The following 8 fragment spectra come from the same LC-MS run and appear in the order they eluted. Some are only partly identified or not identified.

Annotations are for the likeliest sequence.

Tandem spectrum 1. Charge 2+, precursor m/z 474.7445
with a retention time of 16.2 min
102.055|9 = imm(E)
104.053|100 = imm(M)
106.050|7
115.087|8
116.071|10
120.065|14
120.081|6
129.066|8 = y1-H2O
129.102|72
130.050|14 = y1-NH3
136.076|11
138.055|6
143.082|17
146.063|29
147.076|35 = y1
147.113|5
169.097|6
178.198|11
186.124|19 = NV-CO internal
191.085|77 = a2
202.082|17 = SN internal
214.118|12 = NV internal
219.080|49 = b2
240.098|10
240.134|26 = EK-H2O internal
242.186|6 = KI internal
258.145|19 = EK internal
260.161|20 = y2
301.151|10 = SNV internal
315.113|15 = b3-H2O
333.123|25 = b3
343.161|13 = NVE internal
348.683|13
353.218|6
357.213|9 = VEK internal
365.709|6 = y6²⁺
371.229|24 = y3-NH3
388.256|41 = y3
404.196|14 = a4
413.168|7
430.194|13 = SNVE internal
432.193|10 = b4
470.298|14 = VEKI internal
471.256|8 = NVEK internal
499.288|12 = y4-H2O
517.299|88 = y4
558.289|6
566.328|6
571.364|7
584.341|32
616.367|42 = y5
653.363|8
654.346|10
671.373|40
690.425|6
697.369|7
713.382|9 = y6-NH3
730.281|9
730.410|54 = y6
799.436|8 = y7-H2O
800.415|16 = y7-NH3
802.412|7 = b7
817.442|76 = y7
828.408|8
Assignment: MSNVEKIQ
Certainty: 0.99
Order taken from the database: none

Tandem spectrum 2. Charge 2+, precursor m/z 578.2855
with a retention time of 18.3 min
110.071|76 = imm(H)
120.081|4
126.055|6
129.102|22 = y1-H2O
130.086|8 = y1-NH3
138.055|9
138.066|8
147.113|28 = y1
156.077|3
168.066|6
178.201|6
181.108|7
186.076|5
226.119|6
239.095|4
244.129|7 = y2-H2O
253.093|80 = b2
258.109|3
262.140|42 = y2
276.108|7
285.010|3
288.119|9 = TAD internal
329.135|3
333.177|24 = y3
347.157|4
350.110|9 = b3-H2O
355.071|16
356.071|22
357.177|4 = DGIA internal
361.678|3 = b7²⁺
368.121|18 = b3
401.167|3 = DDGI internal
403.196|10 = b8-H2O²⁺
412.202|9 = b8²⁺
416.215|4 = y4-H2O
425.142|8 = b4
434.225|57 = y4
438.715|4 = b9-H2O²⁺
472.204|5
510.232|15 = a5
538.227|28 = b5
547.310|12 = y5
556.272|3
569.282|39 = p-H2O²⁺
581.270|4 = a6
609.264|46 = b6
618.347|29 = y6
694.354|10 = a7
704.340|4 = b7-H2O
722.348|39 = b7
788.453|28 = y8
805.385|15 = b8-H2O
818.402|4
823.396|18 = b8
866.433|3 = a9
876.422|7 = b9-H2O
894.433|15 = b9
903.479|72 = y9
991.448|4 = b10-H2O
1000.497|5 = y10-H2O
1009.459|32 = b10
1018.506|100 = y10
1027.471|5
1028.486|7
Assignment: HDDGIAITADK
Certainty: 0.99
Order taken from the database: none

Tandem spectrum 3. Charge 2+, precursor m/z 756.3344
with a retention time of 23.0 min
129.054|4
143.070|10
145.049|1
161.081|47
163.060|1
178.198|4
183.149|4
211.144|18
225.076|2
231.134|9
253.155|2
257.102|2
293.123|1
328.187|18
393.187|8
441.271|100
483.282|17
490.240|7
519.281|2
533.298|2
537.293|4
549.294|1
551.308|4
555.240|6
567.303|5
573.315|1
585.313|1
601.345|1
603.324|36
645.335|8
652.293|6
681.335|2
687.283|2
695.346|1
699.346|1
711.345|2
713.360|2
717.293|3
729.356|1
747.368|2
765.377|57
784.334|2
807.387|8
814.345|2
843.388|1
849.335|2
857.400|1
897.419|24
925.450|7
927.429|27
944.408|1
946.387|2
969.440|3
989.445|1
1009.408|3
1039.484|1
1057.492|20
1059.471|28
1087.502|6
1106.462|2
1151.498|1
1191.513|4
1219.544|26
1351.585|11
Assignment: unidentified

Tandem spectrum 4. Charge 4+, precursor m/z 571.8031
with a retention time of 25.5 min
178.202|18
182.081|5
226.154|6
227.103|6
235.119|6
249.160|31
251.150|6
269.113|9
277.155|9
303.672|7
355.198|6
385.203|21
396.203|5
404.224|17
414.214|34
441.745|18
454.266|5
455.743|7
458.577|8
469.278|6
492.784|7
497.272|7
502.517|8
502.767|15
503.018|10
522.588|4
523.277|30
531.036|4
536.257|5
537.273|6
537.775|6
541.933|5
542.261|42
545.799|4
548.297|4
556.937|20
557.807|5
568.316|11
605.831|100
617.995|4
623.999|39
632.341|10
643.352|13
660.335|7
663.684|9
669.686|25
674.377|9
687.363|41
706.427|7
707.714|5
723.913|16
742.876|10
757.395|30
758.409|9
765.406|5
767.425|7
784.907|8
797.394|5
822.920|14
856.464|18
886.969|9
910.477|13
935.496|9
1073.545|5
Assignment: none found
Seems to contain ions of: YLHPKDGVYPEKVNAGRSPVG (4+), giving 277.16 (b2), 414.21 (b3), 643.35 (y7), 757.40 (y8), 856.46 (y9), 910.48 (b8), 1073.55 (b9)

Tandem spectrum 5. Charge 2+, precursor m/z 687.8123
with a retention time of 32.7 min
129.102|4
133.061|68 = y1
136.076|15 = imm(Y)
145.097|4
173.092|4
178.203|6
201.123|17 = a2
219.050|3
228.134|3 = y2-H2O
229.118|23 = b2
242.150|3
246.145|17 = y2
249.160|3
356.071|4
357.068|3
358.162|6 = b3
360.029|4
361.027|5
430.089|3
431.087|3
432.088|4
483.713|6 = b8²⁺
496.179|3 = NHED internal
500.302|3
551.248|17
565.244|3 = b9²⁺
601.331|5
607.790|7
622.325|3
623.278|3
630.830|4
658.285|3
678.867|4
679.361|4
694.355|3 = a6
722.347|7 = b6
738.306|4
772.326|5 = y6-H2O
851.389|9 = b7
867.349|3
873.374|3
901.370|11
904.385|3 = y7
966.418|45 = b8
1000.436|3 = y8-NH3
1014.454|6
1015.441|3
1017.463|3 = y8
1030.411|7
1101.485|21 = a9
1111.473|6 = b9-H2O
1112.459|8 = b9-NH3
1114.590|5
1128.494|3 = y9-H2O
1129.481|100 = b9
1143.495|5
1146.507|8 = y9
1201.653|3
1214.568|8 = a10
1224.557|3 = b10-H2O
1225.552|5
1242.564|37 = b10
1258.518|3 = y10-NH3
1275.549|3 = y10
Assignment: VEELNHEDYLN
Certainty: 0.99
Order taken from the database: N5-H6

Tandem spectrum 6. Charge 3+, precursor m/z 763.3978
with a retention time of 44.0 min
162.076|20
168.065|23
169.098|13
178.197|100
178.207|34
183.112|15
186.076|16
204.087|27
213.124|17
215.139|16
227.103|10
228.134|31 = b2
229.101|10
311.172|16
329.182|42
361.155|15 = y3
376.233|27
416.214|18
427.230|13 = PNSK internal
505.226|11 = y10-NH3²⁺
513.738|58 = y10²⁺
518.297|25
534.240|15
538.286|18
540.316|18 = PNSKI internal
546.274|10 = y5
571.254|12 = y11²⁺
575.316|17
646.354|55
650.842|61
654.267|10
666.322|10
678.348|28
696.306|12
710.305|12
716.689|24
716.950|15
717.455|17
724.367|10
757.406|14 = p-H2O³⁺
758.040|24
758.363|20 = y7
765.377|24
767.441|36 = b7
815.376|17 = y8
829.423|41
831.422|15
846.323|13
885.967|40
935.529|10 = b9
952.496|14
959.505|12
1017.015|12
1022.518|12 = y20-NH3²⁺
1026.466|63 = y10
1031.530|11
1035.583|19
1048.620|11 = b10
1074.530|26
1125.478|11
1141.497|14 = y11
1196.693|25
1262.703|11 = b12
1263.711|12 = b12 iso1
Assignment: INPNSKIPAIVDPNGPDGKPMN
Certainty: 0.90
Order taken from the database: I1-N2, P3-I7, P8-A9, P13-N14, P16-D17, G18-K19, P20-N22

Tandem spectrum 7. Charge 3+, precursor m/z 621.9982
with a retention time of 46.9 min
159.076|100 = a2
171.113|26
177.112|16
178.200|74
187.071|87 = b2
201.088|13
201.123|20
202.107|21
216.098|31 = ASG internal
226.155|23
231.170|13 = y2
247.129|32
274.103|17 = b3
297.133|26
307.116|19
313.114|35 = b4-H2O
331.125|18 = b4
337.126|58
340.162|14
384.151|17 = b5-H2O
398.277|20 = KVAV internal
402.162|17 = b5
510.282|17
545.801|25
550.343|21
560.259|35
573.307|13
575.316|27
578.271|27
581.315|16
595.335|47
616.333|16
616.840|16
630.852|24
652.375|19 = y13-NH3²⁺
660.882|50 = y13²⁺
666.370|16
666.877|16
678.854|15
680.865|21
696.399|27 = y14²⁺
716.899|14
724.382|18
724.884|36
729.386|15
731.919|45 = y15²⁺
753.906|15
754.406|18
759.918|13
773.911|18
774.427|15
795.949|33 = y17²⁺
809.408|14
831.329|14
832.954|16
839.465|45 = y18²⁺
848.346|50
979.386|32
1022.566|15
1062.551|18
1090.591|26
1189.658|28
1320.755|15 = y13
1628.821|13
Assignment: DASGAAAPKSGSSTFKVAVL
Certainty: 0.90
Order taken from the database: D1-A2, P8-A18, V19-L20

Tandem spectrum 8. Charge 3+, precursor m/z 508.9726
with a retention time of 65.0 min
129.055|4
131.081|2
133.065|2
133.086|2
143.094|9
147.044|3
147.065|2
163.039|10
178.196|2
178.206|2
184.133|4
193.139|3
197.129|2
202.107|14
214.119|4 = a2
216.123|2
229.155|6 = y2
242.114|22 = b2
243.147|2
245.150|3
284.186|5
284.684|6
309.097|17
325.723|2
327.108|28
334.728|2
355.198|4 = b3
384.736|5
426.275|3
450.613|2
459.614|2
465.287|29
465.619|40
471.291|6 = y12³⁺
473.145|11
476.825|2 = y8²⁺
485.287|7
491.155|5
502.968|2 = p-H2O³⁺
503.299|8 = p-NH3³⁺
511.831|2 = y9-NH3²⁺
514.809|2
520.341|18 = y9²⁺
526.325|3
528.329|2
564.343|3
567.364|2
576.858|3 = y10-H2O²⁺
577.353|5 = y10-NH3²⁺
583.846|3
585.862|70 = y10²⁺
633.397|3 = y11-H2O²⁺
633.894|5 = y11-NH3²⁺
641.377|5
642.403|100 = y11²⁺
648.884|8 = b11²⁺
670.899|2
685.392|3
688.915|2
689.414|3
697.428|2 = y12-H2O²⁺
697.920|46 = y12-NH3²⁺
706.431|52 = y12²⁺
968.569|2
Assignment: (+42.01)-AQLMSVARRLKPL
Certainty: 0.95
Order taken from the database: V6-K11, P12-L13

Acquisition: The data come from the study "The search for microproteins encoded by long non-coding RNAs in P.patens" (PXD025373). Sample origin: Physcomitrium patens. Recorded for this sample: material: gametophore; extract: endogenous peptides. Was there a digestion step? No, the peptides were measured without protease treatment. Spectra were recorded on Q Exactive HF using HCD fragmentation.